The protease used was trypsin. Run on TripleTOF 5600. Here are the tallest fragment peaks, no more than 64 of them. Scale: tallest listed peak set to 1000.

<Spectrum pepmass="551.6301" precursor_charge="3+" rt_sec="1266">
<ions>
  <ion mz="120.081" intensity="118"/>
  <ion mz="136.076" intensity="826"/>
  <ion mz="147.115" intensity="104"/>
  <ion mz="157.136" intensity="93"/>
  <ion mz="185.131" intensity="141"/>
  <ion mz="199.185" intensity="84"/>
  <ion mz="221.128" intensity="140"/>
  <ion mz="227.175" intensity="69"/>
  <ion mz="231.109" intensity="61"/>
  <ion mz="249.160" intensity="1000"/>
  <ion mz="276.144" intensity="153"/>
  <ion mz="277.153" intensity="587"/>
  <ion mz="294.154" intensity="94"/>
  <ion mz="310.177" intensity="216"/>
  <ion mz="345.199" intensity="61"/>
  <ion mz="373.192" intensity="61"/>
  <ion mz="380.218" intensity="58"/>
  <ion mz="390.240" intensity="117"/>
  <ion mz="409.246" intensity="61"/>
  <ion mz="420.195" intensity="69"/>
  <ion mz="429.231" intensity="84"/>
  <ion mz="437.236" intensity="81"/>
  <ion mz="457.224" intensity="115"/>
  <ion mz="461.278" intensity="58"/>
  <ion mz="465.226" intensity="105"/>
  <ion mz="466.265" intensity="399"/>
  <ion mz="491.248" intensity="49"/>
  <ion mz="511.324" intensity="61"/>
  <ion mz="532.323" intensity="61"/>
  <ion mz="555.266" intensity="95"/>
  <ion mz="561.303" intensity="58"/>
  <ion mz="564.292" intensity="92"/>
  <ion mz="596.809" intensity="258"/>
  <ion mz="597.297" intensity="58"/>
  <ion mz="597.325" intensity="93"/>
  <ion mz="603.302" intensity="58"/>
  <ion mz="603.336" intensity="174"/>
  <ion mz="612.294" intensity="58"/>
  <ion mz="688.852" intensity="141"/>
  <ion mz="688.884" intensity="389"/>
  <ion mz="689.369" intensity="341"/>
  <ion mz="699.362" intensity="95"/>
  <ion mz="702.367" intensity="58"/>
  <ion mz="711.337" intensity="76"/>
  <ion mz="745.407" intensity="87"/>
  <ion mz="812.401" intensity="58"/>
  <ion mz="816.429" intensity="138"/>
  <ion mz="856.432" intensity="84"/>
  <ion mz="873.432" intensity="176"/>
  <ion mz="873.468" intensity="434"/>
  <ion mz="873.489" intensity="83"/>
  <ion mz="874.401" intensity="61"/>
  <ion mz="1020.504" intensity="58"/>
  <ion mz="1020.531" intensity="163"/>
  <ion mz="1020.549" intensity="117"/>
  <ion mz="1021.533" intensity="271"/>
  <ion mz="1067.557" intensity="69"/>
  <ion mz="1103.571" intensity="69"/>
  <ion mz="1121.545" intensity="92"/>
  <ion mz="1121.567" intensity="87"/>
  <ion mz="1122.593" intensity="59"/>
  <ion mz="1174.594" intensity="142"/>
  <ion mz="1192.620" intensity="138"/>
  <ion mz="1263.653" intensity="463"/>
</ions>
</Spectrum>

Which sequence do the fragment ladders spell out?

The neutral mass calculated from the precursor m/z 551.6301 and charge 3+ is 1651.868 Da.

For the y series, read from the C-terminus and start from water plus a proton (19.018):
y1 147.115: +128.097 = K
y2 310.177: +163.062 = Y
y3 409.246: +99.069 = V
y4 466.265: +57.019 = G
y5 603.336: +137.071 = H
y7 816.429: +213.093 = a gap that may be N + V (this step gives no order)
y8 873.468: +57.039 = G
y9 1020.531: +147.063 = F
y10 1121.567: +101.036 = T
y11 1192.620: +71.053 = A
y12 1263.653: +71.033 = A
Between the last y ion and the whole peptide (MH+): 389.22 = a stretch of undetermined residues

b series, read from the N-terminus, beginning at a proton (1.007):
b2 277.153: +276.146 = a gap that may be L/I + Y (this step gives no order)
b3 390.240: +113.087 = L/I
b4 461.278: +71.038 = A
b5 532.323: +71.045 = A

Sequence with mass gaps: {276.146}LAATFG{213.093}HGVYK. I and L are not distinguished.

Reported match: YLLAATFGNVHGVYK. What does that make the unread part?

- YL: calculated 276.147, observed 276.146
- NV: calculated 213.111, observed 213.093
Whole peptide: calculated 1651.872 Da, measured 1651.868.

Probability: 99%
Assignments: 147.12 (y1), 310.18 (y2), 409.25 (y3), 466.27 (y4), 603.34 (y5), 816.43 (y7), 873.47 (y8), 437.24 (y8 2+), 1020.53 (y9), 1121.57 (y10), 1192.62 (y11), 596.81 (y11 2+), 1263.65 (y12), 745.41 (y14 2+), 277.15 (b2), 390.24 (b3), 461.28 (b4), 532.32 (b5), 856.43 (y8-NH3), 1103.57 (y10-H2O), 1174.59 (y11-H2O), 249.16 (a2), 157.14 (internal LA-CO), 185.13 (internal LA), 227.18 (internal LL), 457.22 (internal HGVY), 120.08 (imm F), 136.08 (imm Y)